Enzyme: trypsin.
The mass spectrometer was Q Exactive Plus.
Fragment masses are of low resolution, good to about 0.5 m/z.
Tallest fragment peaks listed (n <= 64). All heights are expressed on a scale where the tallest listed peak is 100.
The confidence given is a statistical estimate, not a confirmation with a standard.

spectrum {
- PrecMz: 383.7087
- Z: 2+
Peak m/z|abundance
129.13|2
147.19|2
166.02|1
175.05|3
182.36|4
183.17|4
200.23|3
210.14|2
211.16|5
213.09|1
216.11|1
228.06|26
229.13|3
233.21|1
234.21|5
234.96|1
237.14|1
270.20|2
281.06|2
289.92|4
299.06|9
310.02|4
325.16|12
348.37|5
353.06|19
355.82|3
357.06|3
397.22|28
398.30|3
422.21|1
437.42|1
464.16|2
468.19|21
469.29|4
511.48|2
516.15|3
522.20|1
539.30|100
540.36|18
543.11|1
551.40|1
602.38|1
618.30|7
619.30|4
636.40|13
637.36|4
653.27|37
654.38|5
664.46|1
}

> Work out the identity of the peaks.
539.30: y5, 653.27: y6, 397.22: y3, 228.06: b2, 468.19: y4, 353.06: b4-NH3, 540.36: y5 isotope, 299.06: b3, 234.21: y2, 654.38: y6 isotope, 211.16: b2-NH3, 469.29: y4 isotope, 516.15: b5-NH3, 398.30: y3 isotope, 200.23: a2, 210.14: b2-H2O

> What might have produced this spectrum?
INAAYSK, probability 99%

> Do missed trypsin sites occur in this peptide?
No, none.

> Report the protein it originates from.
Polyisoprenyl-teichoic acid--peptidoglycan teichoic acid transferase TagV (tagV, P96499), residues 135 to 141.

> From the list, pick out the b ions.
b2 and b3.